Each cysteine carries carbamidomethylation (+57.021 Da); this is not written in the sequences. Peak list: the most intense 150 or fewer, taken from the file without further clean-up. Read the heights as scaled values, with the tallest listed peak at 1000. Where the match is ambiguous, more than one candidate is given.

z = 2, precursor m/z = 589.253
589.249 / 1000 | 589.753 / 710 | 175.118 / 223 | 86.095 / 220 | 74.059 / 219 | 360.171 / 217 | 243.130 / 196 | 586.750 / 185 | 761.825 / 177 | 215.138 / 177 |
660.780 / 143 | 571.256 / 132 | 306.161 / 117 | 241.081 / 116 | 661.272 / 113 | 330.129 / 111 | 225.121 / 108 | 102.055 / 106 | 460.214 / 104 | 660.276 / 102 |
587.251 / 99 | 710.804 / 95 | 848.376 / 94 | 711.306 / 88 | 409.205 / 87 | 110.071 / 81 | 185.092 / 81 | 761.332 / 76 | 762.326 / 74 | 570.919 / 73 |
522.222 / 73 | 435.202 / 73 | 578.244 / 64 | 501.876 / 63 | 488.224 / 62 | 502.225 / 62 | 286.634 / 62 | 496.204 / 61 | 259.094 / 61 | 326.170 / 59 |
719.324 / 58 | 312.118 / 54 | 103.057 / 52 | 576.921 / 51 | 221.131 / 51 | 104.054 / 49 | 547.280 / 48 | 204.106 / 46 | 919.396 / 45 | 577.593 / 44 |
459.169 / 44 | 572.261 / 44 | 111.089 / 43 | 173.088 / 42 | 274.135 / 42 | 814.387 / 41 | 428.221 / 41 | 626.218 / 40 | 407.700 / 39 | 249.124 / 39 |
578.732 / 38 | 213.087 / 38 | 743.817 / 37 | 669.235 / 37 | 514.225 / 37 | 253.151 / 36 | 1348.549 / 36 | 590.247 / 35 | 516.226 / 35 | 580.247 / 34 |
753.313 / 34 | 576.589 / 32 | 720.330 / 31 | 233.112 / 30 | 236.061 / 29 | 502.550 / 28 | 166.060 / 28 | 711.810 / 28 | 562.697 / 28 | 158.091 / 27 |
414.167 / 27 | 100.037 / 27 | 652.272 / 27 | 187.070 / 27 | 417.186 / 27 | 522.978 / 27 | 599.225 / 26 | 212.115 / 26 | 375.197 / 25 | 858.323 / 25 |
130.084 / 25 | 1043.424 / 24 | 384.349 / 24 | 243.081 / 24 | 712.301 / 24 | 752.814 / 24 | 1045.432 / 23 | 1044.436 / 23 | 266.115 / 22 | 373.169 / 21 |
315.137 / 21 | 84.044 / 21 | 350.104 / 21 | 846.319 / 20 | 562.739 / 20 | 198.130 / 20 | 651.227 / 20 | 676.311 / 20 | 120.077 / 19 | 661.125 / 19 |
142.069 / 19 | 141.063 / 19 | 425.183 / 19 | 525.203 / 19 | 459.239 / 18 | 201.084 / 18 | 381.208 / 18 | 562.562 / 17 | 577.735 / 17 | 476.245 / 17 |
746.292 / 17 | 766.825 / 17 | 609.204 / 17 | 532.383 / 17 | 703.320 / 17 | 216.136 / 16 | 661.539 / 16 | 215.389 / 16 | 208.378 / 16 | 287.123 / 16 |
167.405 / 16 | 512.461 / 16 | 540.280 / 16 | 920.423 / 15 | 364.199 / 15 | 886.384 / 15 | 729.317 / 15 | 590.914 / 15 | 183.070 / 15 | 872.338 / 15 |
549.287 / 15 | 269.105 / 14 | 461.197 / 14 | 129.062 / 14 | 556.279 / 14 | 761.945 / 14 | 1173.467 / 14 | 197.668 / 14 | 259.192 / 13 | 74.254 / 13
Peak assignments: {"175.118": "y1", "306.161": "y2", "435.202": "y3", "286.634": "y4^2", "719.324": "y5", "360.171": "y5^2", "848.376": "y6", "919.396": "y7", "460.214": "y7^2", "259.094": "b2", "330.129": "b3", "459.169": "b4", "872.338": "b7", "158.091": "y1-NH3", "417.186": "y3-H2O", "516.226": "y8-NH3^2", "241.081": "b2-H2O", "312.118": "b3-H2O", "102.055": "a1", "580.247": "precursor-H2O^2", "589.249": "precursor^2", "84.044": "imm E-H2O", "104.054": "imm M", "110.071": "imm H", "589.753": "precursor^2 iso1", "720.330": "y5 iso1"}
Rank 1: (ac)-SEAEFHEMR [99%]
Modified residues: acetylation on the N-terminus
Bond coverage: 7 of 8
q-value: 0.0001
Source protein: Large ribosomal subunit protein uL5 (rpl5, P50557)
Location: 2-10
Taxon: Haloferax mediterranei
Residues the ladder does not order: S1-E2

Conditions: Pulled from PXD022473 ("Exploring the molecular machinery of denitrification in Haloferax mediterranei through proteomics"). The sample under study is from Haloferax mediterranei ATCC 33500. Cleavage enzyme: trypsin. Spectra were acquired by CID fragmentation.